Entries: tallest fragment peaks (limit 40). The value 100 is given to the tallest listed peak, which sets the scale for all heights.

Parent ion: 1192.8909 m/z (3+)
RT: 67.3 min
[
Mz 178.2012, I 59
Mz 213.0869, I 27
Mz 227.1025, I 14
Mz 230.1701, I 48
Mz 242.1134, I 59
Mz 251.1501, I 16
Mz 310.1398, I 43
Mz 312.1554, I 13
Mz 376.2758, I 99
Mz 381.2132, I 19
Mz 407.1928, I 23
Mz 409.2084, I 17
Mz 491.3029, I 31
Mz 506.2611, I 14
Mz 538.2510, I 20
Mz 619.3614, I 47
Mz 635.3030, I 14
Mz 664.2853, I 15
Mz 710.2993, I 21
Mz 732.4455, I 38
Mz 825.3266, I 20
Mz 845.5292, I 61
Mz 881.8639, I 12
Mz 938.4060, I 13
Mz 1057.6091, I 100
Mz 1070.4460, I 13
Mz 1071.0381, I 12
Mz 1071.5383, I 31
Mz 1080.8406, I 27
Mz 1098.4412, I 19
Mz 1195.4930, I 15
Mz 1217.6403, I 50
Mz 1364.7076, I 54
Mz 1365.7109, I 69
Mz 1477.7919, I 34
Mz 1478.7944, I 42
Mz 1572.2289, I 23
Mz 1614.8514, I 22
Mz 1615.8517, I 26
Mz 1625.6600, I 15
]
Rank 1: (ac)-AQPPPDVEGDDC(cam)LPEYHHLFC(cam)PDLLQDK(tmt)
Confidence: fairly high, 90%
Mass error: -0.9 ppm
Matched intensity: 80%
Cleavages seen: 12 of 27
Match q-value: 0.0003
Protein: Peroxisomal 2,4-dienoyl-CoA reductase [(3E)-enoyl-CoA-producing] (Decr2, Q9WV68)
Taxon: Mus musculus
Precursor neutral mass: 3575.651 Da
Explained peaks: 376.28 y_1+, 491.30 y_2+, 619.36 y_3+, 732.45 y_4+, 845.53 y_5+, 1057.61 y_7+, 1217.64 y_8+, 1364.71 y_9+, 1477.79 y_10+, 1614.85 y_11+, 1071.04 y_15++, 242.11 b_2+, 213.09 int. PD, 227.10 int. PE, 251.15 int. HL, 310.14 int. PPD, 312.16 int. PDV, 407.19 int. PPPD, 409.21 int. PPDV, 506.26 int. PPPDV, 538.25 int. PPDVE, 635.30 int. PPPDVE, 664.29 int. PEYHH, 230.17 intact tag, 1071.54 y_15++ isotope, 1365.71 y_9+ isotope, 1478.79 y_10+ isotope, 1615.85 y_11+ isotope

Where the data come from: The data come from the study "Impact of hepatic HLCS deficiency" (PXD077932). Species of origin: Mus musculus. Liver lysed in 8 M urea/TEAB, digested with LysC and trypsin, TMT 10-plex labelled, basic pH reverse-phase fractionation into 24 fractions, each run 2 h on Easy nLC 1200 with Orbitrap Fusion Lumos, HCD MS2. Conditions of this sample: run type: fraction series; material: liver; genotype: Hlcs floxed; time: 24 h fasted; tmt mix: eGFP-injected control and iCre-injected Hlcs liver knockout; fraction: 18. For digestion, trypsin was used. The peptide ions were fragmented by HCD; the mass spectrometer was Orbitrap Fusion Lumos.